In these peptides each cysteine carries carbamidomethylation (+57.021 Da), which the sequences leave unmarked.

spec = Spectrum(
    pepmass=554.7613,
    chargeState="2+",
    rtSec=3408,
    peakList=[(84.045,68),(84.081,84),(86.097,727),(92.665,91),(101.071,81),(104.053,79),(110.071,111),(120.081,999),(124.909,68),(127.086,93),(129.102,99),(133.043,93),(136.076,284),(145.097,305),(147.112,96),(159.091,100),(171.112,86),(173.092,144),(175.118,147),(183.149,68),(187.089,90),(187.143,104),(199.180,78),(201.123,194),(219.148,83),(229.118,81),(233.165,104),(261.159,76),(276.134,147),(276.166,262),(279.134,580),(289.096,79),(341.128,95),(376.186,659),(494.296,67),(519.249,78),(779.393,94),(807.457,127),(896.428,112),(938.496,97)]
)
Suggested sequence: AGFVCPTPPY (40%); else something unlisted (60%)
Observed mass: 1107.508 Da
Assigned peaks: 279.134 = y(2), 376.186 = y(3), 276.134 = b(3), 101.071 = a(2), 120.081 = imm F, 133.043 = imm C(cam), 136.076 = imm Y

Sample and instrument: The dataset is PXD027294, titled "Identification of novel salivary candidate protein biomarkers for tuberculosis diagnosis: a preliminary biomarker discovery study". Sample organism: Homo sapiens. The digestion used trypsin. Spectra were recorded on Q Exactive using HCD fragmentation.